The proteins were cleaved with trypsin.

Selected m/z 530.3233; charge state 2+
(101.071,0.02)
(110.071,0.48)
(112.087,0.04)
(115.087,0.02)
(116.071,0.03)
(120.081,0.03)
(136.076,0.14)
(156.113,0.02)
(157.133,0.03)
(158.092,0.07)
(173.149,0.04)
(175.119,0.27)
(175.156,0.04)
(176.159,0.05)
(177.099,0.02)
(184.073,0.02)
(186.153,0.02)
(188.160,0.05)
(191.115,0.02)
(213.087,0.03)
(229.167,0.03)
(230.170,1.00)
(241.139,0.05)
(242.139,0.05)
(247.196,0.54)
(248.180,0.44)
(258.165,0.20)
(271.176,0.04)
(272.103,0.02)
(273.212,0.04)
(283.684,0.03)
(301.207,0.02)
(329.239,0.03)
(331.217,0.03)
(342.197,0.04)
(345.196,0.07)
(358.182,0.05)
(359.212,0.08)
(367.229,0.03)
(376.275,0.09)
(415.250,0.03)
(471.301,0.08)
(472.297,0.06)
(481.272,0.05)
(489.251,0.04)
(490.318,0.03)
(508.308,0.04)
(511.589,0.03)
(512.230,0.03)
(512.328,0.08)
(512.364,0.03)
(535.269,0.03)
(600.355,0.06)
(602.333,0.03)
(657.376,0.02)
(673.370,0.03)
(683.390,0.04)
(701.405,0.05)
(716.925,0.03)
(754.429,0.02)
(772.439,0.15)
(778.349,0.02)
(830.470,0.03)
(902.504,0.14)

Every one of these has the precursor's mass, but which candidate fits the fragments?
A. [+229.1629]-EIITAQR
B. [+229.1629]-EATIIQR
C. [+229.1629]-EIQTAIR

Best fit: C
The matched b and y ions number 3 for A, 2 for B and 6 for C.

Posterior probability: 98%
What each peak is:
y1 175.119
b1 359.212
b2 472.297
b3 600.355
b4 701.405
b5 772.439
y1-NH3 158.092
y2-NH3 271.176
b4-H2O 683.390
b5-H2O 754.429
a1 331.217
immonium Q 101.071
immonium R-NH3 112.087
tag ion 230.170